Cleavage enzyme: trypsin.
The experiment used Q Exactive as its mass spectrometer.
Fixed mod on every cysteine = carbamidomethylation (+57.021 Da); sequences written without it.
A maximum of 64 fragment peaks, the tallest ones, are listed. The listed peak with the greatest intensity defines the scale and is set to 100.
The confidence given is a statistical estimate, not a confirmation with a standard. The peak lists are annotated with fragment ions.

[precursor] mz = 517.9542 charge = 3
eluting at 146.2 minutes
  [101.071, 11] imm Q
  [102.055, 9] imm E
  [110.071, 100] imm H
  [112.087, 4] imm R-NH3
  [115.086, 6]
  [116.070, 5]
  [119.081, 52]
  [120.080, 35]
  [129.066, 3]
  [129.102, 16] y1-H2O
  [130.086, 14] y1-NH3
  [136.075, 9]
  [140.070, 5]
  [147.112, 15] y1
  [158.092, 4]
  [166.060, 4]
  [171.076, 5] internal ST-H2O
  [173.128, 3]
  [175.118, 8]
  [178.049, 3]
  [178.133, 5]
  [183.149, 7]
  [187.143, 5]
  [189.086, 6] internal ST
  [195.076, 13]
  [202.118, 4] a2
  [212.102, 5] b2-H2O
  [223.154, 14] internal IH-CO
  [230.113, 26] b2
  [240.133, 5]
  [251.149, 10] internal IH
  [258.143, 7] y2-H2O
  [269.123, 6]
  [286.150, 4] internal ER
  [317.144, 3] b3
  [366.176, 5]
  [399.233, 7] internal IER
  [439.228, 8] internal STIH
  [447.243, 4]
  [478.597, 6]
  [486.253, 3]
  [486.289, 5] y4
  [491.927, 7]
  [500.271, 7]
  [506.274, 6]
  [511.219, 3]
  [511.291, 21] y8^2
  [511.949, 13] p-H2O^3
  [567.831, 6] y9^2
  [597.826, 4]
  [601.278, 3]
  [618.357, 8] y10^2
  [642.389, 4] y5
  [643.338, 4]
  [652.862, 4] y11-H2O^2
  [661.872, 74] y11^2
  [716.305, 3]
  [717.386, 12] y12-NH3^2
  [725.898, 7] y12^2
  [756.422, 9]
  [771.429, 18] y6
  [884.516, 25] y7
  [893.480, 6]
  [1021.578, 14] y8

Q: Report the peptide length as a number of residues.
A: 13 amino acid residues.

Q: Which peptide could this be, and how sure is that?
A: TQSTIHIERPIEK
Confidence: very high, 99%

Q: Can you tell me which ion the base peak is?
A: m/z 110.071: imm H, the immonium ion of histidine.